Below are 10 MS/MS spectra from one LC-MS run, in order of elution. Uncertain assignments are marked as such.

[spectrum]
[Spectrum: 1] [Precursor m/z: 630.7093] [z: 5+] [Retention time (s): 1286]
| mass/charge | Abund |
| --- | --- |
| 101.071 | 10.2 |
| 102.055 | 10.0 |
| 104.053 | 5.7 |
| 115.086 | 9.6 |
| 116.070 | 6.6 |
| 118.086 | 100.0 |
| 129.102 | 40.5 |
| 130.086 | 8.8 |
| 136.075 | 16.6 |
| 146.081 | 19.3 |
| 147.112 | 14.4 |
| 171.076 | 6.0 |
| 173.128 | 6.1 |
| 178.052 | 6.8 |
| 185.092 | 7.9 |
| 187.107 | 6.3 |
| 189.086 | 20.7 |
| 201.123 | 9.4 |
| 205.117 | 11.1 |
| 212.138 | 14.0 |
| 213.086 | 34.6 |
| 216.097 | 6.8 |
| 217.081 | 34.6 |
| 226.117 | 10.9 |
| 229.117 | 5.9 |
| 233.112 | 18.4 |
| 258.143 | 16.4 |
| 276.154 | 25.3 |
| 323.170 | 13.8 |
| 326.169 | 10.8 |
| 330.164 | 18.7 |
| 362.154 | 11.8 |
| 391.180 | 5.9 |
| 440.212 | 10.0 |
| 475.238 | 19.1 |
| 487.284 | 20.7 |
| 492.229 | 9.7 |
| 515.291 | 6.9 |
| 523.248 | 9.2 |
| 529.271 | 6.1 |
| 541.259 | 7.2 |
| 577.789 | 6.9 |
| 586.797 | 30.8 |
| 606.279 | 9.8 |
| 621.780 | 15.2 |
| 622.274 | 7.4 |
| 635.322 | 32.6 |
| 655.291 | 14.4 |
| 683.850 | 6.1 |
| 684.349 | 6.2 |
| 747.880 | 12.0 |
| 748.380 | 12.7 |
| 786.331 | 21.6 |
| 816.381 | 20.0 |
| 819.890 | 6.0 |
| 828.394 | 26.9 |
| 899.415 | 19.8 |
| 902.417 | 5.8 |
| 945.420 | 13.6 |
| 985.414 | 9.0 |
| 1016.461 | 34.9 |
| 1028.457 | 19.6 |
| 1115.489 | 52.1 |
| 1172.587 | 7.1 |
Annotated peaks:
101.071: Imm-Q
102.055: Imm-E
129.102: y1-H2O
130.086: y1-NH3
147.112: y1
323.170: internal PPQ
326.169: internal PDL
440.212: internal PDLN
487.284: b5
529.271: y5
541.259: internal PDLNT
577.789: b12-H2O++
586.797: b12++
635.322: b13++
683.850: b14++
684.349: b14++ iso1
747.880: b15++
748.380: b15++ iso1
816.381: y8
828.394: y16++
945.420: y9
1016.461: y10
1172.587: b12
First choice: KLTSGPSSGNKDPPQPDLNTVAEGETSHASK
Probability correct: 40%
Also possible: none

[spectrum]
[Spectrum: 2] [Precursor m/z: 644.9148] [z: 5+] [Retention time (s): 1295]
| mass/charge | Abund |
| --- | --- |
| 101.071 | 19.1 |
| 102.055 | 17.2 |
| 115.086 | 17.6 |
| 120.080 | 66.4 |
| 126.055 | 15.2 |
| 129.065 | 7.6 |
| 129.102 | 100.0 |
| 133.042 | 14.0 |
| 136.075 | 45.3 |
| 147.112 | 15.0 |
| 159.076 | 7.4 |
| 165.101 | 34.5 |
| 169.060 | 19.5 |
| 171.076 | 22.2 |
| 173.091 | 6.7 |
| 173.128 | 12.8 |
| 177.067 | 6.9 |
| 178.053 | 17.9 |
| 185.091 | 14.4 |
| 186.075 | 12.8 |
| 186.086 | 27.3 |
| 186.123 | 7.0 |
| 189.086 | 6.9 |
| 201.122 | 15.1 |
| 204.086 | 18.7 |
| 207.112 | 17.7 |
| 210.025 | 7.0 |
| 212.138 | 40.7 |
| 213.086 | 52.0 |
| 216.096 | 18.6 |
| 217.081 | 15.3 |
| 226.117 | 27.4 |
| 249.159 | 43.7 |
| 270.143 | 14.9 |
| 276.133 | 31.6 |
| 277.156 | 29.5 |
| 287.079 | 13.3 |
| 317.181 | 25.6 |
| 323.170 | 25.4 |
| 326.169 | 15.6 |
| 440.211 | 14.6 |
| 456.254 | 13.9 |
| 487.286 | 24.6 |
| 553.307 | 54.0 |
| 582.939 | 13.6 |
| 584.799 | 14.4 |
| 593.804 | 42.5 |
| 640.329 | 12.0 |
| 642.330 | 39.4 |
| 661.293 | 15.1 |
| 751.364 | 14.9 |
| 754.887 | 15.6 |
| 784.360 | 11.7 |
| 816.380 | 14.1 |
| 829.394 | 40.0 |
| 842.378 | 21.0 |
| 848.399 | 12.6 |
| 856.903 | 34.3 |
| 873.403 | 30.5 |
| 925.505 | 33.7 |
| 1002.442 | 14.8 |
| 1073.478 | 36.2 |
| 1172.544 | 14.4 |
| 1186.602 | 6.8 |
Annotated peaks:
101.071: Imm-Q
102.055: Imm-E
129.102: y1-H2O
147.112: y1
323.170: internal PPQ
326.169: internal PDL
440.211: internal PDLN
487.286: b5
584.799: b12-H2O++
593.804: b12++
640.329: internal PDLNTV
642.330: b13++
754.887: b15++
816.380: y7
856.903: y16++
873.403: y8
1002.442: y9
1073.478: y10
1172.544: y11
1186.602: b12
First choice: KLTSGPSSGNKEPPQPDLNTVAEGETSH(+57.02)ASK
Probability correct: 30%
Also possible: none

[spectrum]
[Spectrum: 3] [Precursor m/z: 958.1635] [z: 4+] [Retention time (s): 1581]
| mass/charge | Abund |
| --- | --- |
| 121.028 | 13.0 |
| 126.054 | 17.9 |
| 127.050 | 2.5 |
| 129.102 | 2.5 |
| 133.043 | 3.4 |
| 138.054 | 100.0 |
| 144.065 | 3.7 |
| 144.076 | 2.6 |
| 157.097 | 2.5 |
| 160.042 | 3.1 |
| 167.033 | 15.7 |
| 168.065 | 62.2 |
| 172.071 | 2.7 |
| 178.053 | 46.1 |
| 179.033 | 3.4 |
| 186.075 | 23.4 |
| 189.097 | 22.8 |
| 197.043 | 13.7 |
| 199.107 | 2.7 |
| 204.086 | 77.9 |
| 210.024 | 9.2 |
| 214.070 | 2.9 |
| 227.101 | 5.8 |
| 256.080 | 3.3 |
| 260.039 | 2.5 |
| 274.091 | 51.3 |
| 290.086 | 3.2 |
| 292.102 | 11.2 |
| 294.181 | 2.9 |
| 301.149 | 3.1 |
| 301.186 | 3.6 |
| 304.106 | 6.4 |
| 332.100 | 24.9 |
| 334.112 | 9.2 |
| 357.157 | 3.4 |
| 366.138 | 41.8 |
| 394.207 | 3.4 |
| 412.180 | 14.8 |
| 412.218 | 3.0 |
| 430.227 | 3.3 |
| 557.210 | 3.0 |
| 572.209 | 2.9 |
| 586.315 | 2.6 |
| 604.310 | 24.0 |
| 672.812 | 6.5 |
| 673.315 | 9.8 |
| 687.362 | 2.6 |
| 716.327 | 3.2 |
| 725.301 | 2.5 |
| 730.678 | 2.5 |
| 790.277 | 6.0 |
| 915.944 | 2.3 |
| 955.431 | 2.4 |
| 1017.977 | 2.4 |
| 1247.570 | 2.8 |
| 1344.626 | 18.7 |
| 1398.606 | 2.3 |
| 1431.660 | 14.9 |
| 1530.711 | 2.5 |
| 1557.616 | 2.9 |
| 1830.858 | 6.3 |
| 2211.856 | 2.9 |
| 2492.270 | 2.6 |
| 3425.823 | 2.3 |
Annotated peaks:
129.102: y1-H2O
133.043: Imm-C(cam)
144.076: a1
172.071: b1
301.186: y3
304.106: a2
332.100: b2
412.218: y4-H2O
430.227: y4
557.210: b5
586.315: y6
672.812: y13++
673.315: y13++ iso1
687.362: y7
716.327: y14++
725.301: b7-H2O
1247.570: y12
1344.626: y13
1431.660: y14
1530.711: y15
First choice: (+57.02)-NC(+57.02)PGASVPKDEC(+57.02)C(+57.02)PVC(+57.02)PEGQVSPTDDQTTGVEGPK
Probability correct: 40%
Also possible: none

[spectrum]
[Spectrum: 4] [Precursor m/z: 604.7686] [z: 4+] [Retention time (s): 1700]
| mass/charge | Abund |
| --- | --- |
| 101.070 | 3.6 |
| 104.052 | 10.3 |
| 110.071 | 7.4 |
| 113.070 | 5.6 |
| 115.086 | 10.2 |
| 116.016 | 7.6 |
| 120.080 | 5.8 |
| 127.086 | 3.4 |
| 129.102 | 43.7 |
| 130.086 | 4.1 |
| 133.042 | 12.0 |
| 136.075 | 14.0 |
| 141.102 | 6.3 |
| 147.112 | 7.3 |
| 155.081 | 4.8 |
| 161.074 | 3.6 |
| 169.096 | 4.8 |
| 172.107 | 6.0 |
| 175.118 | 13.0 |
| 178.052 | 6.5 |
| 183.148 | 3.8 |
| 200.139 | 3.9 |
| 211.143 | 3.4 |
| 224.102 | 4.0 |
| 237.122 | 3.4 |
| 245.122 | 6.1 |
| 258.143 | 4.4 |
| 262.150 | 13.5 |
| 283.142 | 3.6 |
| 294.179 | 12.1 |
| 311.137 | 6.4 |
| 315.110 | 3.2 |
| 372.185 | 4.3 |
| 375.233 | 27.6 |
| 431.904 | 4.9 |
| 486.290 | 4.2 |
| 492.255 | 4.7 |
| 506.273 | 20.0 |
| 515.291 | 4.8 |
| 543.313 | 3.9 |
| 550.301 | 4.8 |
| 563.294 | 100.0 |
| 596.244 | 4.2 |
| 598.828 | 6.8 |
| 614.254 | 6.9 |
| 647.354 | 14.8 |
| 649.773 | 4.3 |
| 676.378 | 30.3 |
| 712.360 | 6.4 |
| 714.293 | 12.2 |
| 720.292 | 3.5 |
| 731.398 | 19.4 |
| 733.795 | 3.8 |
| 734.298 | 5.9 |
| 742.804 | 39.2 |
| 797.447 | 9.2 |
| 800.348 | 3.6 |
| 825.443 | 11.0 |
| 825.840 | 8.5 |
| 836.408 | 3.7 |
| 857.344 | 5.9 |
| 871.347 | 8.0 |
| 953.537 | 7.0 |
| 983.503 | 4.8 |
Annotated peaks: -
First choice: no peptide assigned

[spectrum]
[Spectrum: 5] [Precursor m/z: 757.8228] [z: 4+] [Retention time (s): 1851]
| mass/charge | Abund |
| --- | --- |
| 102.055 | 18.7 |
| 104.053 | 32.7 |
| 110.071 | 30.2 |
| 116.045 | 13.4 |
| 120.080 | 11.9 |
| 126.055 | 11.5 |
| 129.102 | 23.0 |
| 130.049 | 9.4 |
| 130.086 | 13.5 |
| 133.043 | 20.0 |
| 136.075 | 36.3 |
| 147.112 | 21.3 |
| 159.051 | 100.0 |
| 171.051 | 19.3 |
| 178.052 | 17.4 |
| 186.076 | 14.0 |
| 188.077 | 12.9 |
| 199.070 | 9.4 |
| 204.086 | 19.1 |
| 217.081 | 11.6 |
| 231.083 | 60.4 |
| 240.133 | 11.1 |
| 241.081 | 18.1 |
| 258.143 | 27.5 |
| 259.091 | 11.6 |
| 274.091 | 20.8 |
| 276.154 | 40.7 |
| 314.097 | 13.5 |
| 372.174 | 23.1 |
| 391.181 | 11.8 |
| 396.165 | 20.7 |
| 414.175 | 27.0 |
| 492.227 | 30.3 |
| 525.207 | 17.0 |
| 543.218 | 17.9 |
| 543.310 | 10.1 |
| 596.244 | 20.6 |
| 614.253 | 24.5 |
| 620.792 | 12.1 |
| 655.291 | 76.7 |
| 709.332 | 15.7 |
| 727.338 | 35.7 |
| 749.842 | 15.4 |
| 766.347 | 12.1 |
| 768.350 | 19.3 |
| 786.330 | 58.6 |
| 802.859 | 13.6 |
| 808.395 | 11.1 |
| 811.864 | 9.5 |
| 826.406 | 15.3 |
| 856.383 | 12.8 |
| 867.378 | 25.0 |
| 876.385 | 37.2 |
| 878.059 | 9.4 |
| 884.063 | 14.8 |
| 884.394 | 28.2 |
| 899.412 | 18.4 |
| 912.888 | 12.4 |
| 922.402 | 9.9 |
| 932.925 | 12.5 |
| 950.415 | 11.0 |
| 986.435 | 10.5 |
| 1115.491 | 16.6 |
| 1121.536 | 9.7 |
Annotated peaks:
102.055: a1
136.075: Imm-Y
241.081: b2-H2O
259.091: b2
1121.536: y9
First choice: EESSEEDYVEVN(+0.98)YVAYNDPYQTDIR
Probability correct: 25%
Also possible: EESSEEDYVEVNYVAYNDPYQTDIR via the M+1 peak 5%; EESSEEDYVEVNYVAYN(+0.98)DPYQTDIR 5%
The extra dalton could be deamidation or an isotope peak.

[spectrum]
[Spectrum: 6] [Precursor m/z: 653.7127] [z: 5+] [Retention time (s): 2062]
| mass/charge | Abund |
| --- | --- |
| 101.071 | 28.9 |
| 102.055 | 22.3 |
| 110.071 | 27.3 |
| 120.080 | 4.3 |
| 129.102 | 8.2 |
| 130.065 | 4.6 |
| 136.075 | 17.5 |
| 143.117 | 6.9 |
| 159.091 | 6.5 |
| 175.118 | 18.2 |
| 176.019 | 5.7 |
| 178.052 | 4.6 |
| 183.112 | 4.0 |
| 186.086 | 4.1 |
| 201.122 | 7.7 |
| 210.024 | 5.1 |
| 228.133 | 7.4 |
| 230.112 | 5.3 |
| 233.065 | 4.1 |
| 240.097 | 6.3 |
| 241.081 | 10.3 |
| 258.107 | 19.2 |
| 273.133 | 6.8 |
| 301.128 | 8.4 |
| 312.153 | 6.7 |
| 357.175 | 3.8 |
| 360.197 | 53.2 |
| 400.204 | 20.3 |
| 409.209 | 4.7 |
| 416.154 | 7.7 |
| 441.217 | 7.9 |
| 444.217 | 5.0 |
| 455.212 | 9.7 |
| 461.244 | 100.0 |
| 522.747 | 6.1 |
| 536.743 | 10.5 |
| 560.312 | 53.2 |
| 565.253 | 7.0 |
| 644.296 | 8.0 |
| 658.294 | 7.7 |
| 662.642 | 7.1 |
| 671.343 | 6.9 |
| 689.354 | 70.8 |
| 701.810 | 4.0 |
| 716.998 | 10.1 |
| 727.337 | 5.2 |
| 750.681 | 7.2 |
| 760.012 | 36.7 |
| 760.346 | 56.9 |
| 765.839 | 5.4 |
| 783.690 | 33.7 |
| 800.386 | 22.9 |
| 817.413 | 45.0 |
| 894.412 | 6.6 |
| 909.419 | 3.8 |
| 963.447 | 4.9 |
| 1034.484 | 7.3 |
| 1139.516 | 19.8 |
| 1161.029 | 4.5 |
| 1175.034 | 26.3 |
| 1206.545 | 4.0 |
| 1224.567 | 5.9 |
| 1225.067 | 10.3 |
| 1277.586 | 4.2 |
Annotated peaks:
101.071: Imm-Q
102.055: Imm-E
110.071: Imm-H
136.075: Imm-Y
159.091: Imm-W
175.118: y1
183.112: internal SL-H2O
186.086: internal GQ
201.122: internal SL
228.133: internal VQ
230.112: internal QT
240.097: internal QE-H2O
258.107: internal QE
273.133: a2
301.128: b2
357.175: internal VQE
360.197: y3
400.204: y7-H2O++
409.209: y7++
416.154: b3
444.217: y4-NH3
455.212: b7++
461.244: y4
536.743: b8++
560.312: y5
565.253: b9++
658.294: b10++
662.642: b16+++
671.343: y6-H2O
689.354: y6
701.810: b11++
716.998: b17+++
760.012: b18+++
760.346: b18+++ iso1
765.839: b12++
783.690: b19+++
800.386: y7-NH3
817.413: y7
894.412: b14++
909.419: b7
1139.516: b18++
1175.034: b19++
1224.567: b20++
1225.067: b20++ iso1
First choice: HYDVH(+57.02)SLYGWSQTRPTYEAVQEVTGQR
Probability correct: 70%
Also possible: none

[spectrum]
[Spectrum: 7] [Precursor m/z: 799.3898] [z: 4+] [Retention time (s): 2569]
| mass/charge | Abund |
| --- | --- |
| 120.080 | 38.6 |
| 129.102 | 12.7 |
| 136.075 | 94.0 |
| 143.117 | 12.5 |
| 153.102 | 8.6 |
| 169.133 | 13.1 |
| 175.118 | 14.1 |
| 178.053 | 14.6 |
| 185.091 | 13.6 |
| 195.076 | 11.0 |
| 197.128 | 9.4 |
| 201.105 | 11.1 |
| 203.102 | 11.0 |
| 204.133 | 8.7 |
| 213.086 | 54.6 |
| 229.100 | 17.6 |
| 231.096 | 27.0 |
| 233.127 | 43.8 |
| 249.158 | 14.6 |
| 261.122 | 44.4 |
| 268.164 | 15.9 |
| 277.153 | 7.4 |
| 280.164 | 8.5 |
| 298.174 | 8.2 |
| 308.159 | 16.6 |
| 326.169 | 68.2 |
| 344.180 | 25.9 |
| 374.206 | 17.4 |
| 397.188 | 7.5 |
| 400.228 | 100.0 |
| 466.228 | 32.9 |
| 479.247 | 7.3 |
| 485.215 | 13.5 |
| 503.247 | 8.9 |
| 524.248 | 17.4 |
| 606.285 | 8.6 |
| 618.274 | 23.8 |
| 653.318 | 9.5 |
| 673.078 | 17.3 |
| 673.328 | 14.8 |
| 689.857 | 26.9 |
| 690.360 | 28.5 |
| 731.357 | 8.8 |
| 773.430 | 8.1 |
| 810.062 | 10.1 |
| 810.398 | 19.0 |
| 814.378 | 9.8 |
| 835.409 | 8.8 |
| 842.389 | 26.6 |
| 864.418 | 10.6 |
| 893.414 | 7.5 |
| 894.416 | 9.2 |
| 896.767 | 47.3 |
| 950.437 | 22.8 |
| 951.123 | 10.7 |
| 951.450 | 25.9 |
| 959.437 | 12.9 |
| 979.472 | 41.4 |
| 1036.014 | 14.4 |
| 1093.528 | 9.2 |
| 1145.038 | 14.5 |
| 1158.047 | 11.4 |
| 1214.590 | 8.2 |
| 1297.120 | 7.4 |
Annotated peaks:
136.075: Imm-Y
175.118: y1
203.102: a2
213.086: b2-H2O
231.096: b2
233.127: internal YP-CO
249.158: internal IY-CO
261.122: internal YP
277.153: internal IY
326.169: b3-H2O
344.180: b3
374.206: internal IYP
400.228: y3
503.247: internal PYLE
618.274: internal PYLED
653.318: y15+++
731.357: internal PYLEDI
810.062: y19+++
810.398: y19+++ iso1
864.418: y20+++
896.767: y21+++
951.123: y22+++
951.450: y22+++ iso1
979.472: y15++
1036.014: y16++
1093.528: y17++
1158.047: y18++
1214.590: y19++
First choice: ETIYPYLEDIPH(+57.02)PEVNWIPC(+57.02)RDPQR
Probability correct: 30%
Also possible: none

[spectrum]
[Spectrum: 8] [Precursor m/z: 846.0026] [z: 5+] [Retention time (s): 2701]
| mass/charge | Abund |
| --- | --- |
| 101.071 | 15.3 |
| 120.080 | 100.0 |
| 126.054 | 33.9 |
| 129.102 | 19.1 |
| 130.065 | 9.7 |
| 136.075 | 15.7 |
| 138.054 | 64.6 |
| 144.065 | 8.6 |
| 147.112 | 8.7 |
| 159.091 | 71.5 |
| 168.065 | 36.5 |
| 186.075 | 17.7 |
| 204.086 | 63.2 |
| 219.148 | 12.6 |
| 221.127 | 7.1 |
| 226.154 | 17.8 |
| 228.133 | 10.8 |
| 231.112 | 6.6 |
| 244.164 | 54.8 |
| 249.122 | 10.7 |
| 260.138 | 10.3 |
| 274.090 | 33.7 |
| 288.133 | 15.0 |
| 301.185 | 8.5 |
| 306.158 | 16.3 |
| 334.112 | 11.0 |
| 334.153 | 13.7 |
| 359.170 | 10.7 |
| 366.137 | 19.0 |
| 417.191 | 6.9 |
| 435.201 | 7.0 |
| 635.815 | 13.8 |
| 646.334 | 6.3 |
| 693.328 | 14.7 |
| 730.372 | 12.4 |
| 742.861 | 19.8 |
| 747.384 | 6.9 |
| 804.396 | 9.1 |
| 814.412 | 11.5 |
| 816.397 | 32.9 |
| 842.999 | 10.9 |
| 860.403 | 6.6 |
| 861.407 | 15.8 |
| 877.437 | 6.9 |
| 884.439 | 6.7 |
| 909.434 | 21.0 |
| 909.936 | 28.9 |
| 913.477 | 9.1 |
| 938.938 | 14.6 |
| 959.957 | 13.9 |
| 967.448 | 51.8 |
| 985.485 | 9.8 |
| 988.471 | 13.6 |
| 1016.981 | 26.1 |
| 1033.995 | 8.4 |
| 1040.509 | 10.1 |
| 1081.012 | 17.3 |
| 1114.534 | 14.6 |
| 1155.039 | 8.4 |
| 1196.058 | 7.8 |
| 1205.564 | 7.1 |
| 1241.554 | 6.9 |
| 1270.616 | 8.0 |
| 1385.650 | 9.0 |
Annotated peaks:
101.071: Imm-Q
120.080: Imm-F
129.102: y1-H2O
147.112: y1
159.091: Imm-W
221.127: internal FT-CO
226.154: b2
228.133: internal VQ
231.112: internal FT-H2O
244.164: y2
249.122: internal FT
260.138: internal TW-CO
288.133: internal TW
306.158: internal WF-CO
334.153: internal WF
359.170: internal C(+57.02)VV
417.191: internal FTW-H2O
435.201: internal FTW
635.815: y12++
646.334: y6
693.328: y13++
742.861: y14++
747.384: y7
814.412: b7
816.397: y15++
861.407: b15++
884.439: y8
909.434: y16++
909.936: b16++
913.477: b8
959.957: y17++
967.448: b17++
985.485: y9
1016.981: b18++
1081.012: b19++
1114.534: y10
1196.058: b21-H2O++
1270.616: y12
1385.650: y13
First choice: KPEVTC(+57.02)VVVDLGH(+57.02)DDPDVQFTWFVDGVETHTATTEPK
Probability correct: 50%
Also possible: KPEVTC(+57.02)VVVD(+57.02)LGHDDPDVQFTWFVDGVETHTATTEPK 5%; KPEVTC(+57.02)VVVDLGHD(+57.02)DPDVQFTWFVDGVETHTATTEPK 5%; KPEVTC(+57.02)VVVDLGHDD(+57.02)PDVQFTWFVDGVETHTATTEPK 5%
Too few site-determining ions to place the modification firmly.

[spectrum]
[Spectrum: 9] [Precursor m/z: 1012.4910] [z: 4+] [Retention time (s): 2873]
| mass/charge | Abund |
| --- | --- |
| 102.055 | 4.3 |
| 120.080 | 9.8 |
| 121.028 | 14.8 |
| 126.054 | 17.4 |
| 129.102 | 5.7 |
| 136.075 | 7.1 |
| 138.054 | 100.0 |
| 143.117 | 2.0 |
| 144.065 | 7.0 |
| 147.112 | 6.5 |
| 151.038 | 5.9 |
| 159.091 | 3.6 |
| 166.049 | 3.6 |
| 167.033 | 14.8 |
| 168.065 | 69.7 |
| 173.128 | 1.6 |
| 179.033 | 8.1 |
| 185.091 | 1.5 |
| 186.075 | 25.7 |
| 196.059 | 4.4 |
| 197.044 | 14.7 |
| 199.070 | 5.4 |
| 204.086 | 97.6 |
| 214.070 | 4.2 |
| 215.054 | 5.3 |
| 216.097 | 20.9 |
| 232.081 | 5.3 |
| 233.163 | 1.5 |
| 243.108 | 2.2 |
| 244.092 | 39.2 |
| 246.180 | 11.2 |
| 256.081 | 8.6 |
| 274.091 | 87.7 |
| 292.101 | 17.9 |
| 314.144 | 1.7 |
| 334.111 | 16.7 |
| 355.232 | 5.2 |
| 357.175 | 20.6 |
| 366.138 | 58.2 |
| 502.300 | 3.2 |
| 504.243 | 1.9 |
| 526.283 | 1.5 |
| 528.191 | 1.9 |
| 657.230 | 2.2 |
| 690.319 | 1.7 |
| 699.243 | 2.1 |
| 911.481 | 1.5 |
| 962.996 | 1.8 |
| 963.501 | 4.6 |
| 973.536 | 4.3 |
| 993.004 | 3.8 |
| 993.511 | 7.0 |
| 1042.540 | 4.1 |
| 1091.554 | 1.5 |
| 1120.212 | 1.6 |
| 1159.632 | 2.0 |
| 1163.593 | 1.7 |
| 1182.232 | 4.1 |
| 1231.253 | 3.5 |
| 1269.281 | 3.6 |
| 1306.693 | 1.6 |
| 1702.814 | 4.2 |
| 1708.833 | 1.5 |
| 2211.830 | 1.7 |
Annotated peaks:
102.055: Imm-E
120.080: Imm-F
129.102: y1-H2O
136.075: Imm-Y
147.112: y1
159.091: Imm-W
216.097: a2
244.092: b2
246.180: y2
357.175: b3
504.243: b4
690.319: b5
911.481: y15++
973.536: y8
993.004: y16++
993.511: y16++ iso1
1042.540: y17++
1159.632: y10
1163.593: y19++
1306.693: y11
First choice: (+57.02)-GELFWDDGETKDTVANQVYLLC(+57.02)EFSVTQNRLDVK
Probability correct: 35%
Also possible: none

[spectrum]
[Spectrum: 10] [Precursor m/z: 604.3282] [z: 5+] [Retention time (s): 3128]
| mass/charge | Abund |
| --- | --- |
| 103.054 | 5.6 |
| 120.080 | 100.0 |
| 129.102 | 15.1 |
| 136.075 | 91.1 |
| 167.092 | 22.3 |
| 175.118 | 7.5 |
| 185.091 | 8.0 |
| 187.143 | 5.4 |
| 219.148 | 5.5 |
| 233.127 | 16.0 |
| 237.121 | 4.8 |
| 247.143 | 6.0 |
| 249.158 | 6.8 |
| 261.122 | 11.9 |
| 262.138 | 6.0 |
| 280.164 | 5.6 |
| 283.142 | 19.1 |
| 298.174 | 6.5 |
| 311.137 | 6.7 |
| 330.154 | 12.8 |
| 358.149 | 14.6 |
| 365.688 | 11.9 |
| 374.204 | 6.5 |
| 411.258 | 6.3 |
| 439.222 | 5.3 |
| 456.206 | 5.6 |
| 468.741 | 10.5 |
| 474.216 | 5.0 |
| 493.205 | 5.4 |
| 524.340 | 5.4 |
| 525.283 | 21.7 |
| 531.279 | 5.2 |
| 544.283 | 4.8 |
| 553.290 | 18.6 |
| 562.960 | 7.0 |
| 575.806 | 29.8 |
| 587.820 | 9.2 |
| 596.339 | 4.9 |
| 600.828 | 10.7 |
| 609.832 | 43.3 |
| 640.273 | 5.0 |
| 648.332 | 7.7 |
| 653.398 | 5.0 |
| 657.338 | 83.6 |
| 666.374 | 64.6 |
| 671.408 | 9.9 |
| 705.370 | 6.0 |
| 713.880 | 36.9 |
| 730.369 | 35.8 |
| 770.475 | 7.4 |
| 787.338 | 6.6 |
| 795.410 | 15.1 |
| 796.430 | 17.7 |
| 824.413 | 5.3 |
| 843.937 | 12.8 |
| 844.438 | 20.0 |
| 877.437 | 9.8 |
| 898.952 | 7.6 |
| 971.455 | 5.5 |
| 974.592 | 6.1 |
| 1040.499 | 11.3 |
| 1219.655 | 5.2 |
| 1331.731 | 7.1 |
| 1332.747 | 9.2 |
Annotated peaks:
120.080: Imm-F
136.075: Imm-Y
167.092: a1
175.118: y1
233.127: internal PY-CO
261.122: internal PY
283.142: internal FY-CO
311.137: internal FY
330.154: a2
358.149: b2
374.204: internal LPY
468.741: y7++
525.283: y8++
544.283: b8-H2O++
553.290: b8++
562.960: y13+++
575.806: y9++
600.828: b9-H2O++
609.832: b9++
648.332: y10-H2O++
657.338: y10++
666.374: b10++
705.370: y11-NH3++
713.880: y11++
795.410: y12++
796.430: b12++
843.937: y13++
844.438: y13++ iso1
1331.731: b10
First choice: H(+57.02)YLTIRYTLLPYLYTLFYRAHSR
Probability correct: 50%
Also possible: (+57.02)-HYLTIRYTLLPYLYTLFYRAHSR 25%
Too few site-determining ions to place the modification firmly.

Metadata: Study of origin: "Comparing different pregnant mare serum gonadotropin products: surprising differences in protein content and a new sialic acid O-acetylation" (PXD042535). Species: Equus caballus. 50 µg of each product digested by modified FASP (3K MWCO filter, DTT reduction, iodoacetamide alkylation) with trypsin or GluC for 16 h, C18 ZipTip desalting; LC-MS/MS on Q Exactive. Protein cleavage by trypsin. Instrument | Q Exactive.